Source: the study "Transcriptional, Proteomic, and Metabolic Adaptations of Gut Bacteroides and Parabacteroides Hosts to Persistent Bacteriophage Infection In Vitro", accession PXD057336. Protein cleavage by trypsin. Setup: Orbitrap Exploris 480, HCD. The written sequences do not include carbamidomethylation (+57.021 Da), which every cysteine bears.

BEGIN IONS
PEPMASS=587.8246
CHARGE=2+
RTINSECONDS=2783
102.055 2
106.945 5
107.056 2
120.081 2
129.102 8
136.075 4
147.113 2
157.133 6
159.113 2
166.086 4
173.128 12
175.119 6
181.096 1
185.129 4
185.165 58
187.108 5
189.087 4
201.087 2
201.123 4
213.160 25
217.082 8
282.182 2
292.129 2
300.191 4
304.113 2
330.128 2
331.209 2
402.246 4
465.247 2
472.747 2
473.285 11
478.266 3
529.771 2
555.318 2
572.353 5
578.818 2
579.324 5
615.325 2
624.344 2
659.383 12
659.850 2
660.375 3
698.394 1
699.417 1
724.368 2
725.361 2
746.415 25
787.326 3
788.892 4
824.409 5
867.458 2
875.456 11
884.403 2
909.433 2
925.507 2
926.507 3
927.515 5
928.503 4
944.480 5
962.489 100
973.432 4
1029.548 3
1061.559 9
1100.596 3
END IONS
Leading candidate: IVSESSVAAGVR
Posterior probability: 0.99
Formula: C49H87N15O18
Monoisotopic mass: 1173.6354 Da
Explained intensity: 70%
Cleavages seen: 10 of 11
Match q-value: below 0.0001
Residues the ladder does not order: G10-V11
Assignments: 102.06 is imm E; 159.11 is VS-CO internal; 175.12 is y1; 185.17 is a2; 187.11 is VS internal; 189.09 is SE-CO internal; 213.16 is b2; 217.08 is SE internal; 282.18 is b3-H2O; 300.19 is b3; 304.11 is SES internal; 331.21 is y3; 402.25 is y4; 472.75 is y10-H2O++; 473.29 is y5; 572.35 is y6; 578.82 is precursor-H2O++; 659.38 is y7; 746.42 is y8; 875.46 is y9; 944.48 is y10-H2O; 962.49 is y10; 1061.56 is y11
Probably co-isolated: IAEEAFATGKQHPSFK, charge 3, m/z 587.63; its peaks: 147.11 is y1; 185.13 is b2; 478.27 is y4; 615.33 is y5; 928.50 is y8; 1029.55 is y9